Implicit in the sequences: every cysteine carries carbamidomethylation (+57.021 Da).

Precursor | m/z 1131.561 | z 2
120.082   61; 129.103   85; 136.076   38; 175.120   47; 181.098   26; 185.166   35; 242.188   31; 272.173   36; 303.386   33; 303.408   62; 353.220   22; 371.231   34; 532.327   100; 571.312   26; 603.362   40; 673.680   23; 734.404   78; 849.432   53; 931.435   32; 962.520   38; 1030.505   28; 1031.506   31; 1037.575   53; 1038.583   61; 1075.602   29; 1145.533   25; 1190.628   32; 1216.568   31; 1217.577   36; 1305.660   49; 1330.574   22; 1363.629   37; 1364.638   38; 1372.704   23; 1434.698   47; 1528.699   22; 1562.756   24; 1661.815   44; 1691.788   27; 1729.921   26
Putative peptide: LKEAEEQEDDLLDMAPFLR, very high, 99%
Modifications: none
Formula: C98H156N24O35S
Theoretical neutral mass: 2261.0886 Da
Share of listed intensity explained: 48%
Bonds covered: 14 of 18
Peak identities:
175.120 → y1 +R
532.327 → y4 +PFL
603.362 → y5 +A
734.404 → y6 +M
849.432 → y7 +D
962.520 → y8 +L
1075.602 → y9 +L
1190.628 → y10 +D
1305.660 → y11 +D
1434.698 → y12 +E
1562.756 → y13 +Q
1691.788 → y14 +E
242.188 → b2 +LK
371.231 → b3 +E
571.312 → b5 +AE
1528.699 → b13
353.220 → b3-H2O
120.082 → imm F

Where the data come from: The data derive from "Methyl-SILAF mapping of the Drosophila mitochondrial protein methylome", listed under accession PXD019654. The sample was sourced from Drosophila melanogaster. Protein digestion was performed with trypsin. How were the ions fragmented? By HCD.